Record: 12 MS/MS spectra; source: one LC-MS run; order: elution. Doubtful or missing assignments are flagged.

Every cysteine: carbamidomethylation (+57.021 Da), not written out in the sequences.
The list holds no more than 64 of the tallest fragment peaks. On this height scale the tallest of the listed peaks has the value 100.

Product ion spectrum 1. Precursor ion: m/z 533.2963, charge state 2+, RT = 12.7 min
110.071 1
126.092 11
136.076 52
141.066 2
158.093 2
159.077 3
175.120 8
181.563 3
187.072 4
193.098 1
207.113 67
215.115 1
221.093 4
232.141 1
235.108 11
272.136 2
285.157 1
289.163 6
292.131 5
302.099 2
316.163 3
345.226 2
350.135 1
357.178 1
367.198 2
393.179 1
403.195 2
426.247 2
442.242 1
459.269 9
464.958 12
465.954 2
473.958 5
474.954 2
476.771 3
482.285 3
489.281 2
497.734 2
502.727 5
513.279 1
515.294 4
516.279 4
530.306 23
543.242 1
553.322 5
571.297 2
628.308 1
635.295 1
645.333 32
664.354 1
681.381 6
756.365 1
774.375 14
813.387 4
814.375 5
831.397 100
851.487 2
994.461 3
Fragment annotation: [(175.120, "y1 +R"), (345.226, "y3 +AV"), (482.285, "y4 +H"), (553.322, "y5 +A"), (681.381, "y6 +Q"), (158.093, "y1-NH3"), (664.354, "y6-NH3"), (367.198, "b4-H2O"), (110.071, "H immonium")]
ID: AAEIQAHAVR (confidence 90%)
Calculated mass: 1064.5727 Da
Taxon: Saccharomyces cerevisiae
Stretches of unproven order: A1-I4, A8-V9

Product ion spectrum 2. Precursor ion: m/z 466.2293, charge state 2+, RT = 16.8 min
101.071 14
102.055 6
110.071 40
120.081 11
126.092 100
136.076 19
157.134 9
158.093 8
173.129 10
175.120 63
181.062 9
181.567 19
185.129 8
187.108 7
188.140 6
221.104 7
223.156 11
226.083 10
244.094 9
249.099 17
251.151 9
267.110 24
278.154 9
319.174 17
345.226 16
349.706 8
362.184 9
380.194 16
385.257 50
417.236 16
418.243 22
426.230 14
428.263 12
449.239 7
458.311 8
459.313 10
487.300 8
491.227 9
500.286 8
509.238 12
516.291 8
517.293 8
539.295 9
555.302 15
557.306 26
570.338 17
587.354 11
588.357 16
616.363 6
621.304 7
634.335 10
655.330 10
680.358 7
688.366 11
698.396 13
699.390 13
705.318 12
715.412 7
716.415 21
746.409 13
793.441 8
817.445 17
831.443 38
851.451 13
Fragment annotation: [(175.120, "y1 +R"), (385.257, "y3 +PL"), (500.286, "y4 +D"), (688.366, "y6 +ST"), (244.094, "b2 +EN"), (158.093, "y1-NH3"), (226.083, "b2-H2O"), (102.055, "a1")]
ID: ENSTDPLR (confidence 65%)

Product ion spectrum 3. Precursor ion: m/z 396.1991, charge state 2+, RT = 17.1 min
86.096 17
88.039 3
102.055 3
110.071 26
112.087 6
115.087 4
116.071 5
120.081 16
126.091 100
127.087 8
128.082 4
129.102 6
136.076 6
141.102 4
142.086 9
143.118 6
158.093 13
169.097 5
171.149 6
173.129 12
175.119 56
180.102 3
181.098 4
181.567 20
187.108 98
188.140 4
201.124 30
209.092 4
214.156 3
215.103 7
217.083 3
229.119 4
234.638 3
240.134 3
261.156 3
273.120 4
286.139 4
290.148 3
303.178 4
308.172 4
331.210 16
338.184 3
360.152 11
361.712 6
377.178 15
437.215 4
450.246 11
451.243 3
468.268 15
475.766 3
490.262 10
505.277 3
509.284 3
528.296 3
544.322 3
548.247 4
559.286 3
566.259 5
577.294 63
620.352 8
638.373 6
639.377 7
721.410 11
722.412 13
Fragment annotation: [(175.119, "y1 +R"), (290.148, "y2 +D"), (377.178, "y3 +S"), (490.262, "y4 +I"), (577.294, "y5 +S"), (215.103, "b2 +DV"), (158.093, "y1-NH3"), (273.120, "y2-NH3"), (360.152, "y3-NH3"), (559.286, "y5-H2O"), (88.039, "a1"), (187.108, "a2"), (173.129, "internal SI-CO"), (201.124, "internal SI"), (86.096, "L/I immonium"), (112.087, "R-NH3 immonium")]
ID: DVSISDR (confidence 90%)
Calculated mass: 790.3821 Da
Taxon: Saccharomyces cerevisiae
Stretches of unproven order: D1-V2

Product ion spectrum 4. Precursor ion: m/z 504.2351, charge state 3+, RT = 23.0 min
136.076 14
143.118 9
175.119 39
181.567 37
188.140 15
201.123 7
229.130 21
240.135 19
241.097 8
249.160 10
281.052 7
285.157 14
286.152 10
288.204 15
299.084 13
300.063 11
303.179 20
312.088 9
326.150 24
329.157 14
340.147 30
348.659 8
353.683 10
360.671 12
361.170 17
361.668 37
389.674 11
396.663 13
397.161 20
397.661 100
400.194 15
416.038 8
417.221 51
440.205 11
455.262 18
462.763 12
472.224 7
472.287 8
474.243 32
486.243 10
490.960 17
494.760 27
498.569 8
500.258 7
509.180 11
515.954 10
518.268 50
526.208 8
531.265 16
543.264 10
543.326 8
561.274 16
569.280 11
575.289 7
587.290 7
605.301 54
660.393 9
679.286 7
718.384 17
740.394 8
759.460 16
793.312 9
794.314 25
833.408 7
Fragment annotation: no assignments
ID: unassigned

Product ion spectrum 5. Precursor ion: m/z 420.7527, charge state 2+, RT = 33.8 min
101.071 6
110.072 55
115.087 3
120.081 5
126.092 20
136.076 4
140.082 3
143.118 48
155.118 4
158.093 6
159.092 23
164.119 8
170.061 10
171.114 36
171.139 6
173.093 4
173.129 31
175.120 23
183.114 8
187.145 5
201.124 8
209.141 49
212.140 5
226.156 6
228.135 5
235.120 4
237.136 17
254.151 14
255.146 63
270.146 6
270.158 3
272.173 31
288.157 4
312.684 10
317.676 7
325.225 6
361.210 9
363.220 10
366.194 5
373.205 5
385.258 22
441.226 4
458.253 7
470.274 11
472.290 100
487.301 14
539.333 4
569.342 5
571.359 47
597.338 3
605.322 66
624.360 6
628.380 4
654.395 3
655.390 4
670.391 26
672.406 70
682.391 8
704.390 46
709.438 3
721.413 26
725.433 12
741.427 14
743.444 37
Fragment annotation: no assignments
ID: unassigned

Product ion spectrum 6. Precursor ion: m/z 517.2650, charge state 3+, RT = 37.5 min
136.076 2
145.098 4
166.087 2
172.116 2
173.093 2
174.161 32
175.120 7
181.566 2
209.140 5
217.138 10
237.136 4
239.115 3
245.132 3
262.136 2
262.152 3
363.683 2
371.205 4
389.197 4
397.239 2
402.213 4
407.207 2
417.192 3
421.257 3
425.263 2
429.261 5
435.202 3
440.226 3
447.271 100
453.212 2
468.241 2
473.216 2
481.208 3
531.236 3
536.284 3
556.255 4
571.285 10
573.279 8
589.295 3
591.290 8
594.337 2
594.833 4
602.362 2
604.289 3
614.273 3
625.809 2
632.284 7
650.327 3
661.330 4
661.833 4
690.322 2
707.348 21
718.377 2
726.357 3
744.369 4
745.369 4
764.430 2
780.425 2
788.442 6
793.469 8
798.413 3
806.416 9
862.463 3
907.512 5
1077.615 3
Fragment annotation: [(175.120, "y1 +R"), (421.257, "y3 +FV"), (536.284, "y4 +D"), (650.327, "y5 +N"), (707.348, "y6 +G"), (806.416, "y7 +V"), (239.115, "b2 +HT"), (473.216, "b4 +YA"), (744.369, "b6 +TK(+42.01)"), (690.322, "y6-NH3"), (556.255, "b5-H2O"), (726.357, "b6-H2O"), (363.683, "b6-H2O²⁺"), (136.076, "Y immonium")]
ID: HTYATK(+42.01)VGNDFVR (confidence 99%)
Calculated mass: 1548.7685 Da
Taxon: Saccharomyces cerevisiae
Stretches of unproven order: H1-T2, Y3-A4, T5-K6, F11-V12

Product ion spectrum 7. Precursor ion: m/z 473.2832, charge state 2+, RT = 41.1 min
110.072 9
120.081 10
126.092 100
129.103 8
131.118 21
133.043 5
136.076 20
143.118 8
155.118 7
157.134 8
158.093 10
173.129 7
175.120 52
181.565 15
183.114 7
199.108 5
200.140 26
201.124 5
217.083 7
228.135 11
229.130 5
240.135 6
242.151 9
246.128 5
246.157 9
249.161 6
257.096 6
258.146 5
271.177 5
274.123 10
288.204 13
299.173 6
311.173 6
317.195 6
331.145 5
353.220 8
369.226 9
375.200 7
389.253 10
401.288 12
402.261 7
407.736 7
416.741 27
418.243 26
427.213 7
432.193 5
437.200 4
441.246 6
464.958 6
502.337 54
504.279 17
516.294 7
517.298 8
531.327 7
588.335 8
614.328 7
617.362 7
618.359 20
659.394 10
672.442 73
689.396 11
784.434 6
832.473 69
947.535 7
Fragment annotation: [(175.120, "y1 +R"), (288.204, "y2 +L"), (401.288, "y3 +L"), (502.337, "y4 +T"), (672.442, "y5 +K(+42.01)"), (832.473, "y6 +C"), (416.741, "y6²⁺"), (274.123, "b2 +LC"), (158.093, "y1-NH3"), (271.177, "y2-NH3"), (407.736, "y6-H2O²⁺"), (246.128, "a2"), (432.193, "internal CK(+42.01)T"), (126.092, "K(ac)-NH3 immonium"), (133.043, "C(cam) immonium"), (143.118, "K(ac) immonium")]
ID: LCK(+42.01)TLLR (confidence 98%)
Calculated mass: 944.5477 Da
Stretches of unproven order: none

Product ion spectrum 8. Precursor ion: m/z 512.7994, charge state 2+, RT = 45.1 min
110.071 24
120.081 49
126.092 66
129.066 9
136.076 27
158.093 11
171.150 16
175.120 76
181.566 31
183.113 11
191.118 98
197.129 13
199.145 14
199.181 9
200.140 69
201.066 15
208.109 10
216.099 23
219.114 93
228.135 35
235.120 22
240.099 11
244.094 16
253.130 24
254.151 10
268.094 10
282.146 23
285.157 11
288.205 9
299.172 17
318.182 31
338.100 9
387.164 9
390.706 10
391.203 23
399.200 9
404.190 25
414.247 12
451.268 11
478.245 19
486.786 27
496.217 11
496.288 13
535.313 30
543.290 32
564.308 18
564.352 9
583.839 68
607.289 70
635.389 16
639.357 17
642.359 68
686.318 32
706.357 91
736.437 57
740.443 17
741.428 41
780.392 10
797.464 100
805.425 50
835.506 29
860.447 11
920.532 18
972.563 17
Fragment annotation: [(175.120, "y1 +R"), (288.205, "y2 +L"), (740.443, "y7"), (797.464, "y8 +G"), (228.135, "b2 +NL"), (285.157, "b3 +G"), (399.200, "b4 +N"), (158.093, "y1-NH3"), (496.288, "y5-NH3"), (200.140, "a2")]
ID: NLGNIPAGLR (confidence 70%)
Further peaks fit a co-eluting peptide: NEQPPHVTALYLR [z=3] - b2 244.094, y3 451.268, y4 564.352, y5 635.389, y6 736.437, y7 835.506, y8 972.563

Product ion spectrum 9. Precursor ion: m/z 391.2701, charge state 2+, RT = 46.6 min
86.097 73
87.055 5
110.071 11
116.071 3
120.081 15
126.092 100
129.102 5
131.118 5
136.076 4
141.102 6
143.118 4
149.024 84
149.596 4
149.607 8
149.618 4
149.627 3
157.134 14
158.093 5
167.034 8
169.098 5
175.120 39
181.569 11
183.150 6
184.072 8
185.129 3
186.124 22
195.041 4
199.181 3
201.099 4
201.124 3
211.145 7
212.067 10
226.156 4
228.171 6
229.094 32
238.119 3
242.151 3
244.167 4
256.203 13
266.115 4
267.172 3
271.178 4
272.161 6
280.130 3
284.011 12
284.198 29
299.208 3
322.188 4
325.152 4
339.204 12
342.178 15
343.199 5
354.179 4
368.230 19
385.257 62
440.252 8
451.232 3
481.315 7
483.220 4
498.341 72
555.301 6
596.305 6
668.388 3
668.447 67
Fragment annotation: [(175.120, "y1 +R"), (385.257, "y3 +PI"), (498.341, "y4 +I"), (299.208, "y5²⁺ +V"), (668.447, "y6 +A"), (185.129, "b2 +LA"), (284.198, "b3 +V"), (158.093, "y1-NH3"), (271.178, "y2-NH3"), (368.230, "y3-NH3"), (481.315, "y4-NH3"), (157.134, "a2"), (256.203, "a3"), (183.150, "internal IP-CO"), (211.145, "internal IP"), (86.097, "L/I immonium")]
ID: LAVIPIR (confidence 80%)

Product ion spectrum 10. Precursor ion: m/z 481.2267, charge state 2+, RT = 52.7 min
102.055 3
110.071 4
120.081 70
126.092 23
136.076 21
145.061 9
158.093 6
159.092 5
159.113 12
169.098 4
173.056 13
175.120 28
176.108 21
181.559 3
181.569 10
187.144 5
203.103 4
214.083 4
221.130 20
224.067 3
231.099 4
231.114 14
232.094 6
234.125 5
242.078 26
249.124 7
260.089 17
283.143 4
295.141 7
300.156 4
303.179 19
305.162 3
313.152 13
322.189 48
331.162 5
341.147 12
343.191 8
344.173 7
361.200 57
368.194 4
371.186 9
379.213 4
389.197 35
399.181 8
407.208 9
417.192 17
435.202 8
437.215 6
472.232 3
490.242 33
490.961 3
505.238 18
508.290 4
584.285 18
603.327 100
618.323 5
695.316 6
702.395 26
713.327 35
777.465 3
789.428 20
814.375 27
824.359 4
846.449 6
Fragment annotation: [(175.120, "y1 +R"), (322.189, "y2 +F"), (437.215, "y3 +D"), (584.285, "y4 +F"), (713.327, "y5 +E"), (814.375, "y6 +T"), (249.124, "b2 +FT"), (158.093, "y1-NH3"), (305.162, "y2-NH3"), (695.316, "y5-H2O"), (399.181, "y6-NH3²⁺"), (231.114, "b2-H2O"), (221.130, "a2"), (102.055, "E immonium"), (120.081, "F immonium")]
ID: FTEFDFR (confidence 98%)
Calculated mass: 960.4341 Da
Taxon: Saccharomyces cerevisiae
Stretches of unproven order: none

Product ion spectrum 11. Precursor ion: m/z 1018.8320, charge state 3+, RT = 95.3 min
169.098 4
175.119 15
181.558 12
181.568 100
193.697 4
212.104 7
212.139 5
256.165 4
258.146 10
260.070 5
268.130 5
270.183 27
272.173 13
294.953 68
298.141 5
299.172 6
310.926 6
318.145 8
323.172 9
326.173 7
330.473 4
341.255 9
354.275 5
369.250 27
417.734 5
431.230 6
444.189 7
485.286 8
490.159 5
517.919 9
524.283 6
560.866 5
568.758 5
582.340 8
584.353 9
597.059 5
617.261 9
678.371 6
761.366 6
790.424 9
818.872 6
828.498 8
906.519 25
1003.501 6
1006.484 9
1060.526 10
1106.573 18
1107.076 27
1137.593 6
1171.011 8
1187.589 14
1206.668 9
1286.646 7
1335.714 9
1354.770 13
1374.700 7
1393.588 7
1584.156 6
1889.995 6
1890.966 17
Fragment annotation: no assignments
ID: no confident match

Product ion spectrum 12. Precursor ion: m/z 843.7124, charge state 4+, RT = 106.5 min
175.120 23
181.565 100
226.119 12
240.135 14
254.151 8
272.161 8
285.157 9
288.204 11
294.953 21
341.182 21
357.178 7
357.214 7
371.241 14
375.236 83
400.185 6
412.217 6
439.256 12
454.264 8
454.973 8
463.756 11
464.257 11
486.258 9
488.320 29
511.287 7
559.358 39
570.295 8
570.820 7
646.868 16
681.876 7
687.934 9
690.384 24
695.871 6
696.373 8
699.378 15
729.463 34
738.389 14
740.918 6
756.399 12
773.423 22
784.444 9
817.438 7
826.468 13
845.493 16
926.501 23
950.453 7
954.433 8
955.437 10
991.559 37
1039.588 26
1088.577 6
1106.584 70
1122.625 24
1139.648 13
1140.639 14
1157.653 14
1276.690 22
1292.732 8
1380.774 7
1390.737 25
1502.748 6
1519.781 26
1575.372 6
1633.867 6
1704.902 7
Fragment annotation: no assignments
ID: no reliable match

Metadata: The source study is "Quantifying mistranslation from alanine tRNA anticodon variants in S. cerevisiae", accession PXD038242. Derived from Saccharomyces cerevisiae. Sample conditions: material: cells; medium: medium lacking leucine and uracil. Protease used: trypsin. Acquired on Orbitrap Eclipse with HCD.